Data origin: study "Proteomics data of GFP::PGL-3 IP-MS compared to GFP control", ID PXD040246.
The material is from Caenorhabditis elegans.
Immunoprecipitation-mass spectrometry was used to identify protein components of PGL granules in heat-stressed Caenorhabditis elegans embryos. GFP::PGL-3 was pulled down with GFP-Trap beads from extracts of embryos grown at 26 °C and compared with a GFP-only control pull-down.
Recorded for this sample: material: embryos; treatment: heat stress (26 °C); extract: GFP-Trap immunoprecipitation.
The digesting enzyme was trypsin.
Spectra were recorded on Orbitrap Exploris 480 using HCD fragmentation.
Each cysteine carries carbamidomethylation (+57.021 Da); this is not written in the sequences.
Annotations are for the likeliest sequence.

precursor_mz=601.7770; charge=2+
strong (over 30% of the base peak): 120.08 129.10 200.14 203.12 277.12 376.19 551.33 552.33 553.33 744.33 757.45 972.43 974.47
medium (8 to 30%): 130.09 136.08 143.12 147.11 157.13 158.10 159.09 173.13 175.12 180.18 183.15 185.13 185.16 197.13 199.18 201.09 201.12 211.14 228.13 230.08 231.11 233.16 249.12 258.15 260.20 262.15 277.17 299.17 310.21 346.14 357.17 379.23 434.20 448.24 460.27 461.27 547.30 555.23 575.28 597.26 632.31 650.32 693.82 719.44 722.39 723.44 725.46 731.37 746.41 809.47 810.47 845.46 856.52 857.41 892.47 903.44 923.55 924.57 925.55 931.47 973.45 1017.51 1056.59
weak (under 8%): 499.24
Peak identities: 175.12 -> y(1), 262.15 -> y(2), 434.20 -> y(4), 597.26 -> y(5), 744.33 -> y(6), 857.41 -> y(7), 972.43 -> y(8), 231.11 -> b(2), 346.14 -> b(3), 203.12 -> a(2), 376.19 -> int DLF, 120.08 -> imm F, 136.08 -> imm Y
Best hit: MVDLFYGDSR
Confidence: 99%
Chemical formula: C53H79N13O17S
Theoretical neutral mass: 1201.5438 Da
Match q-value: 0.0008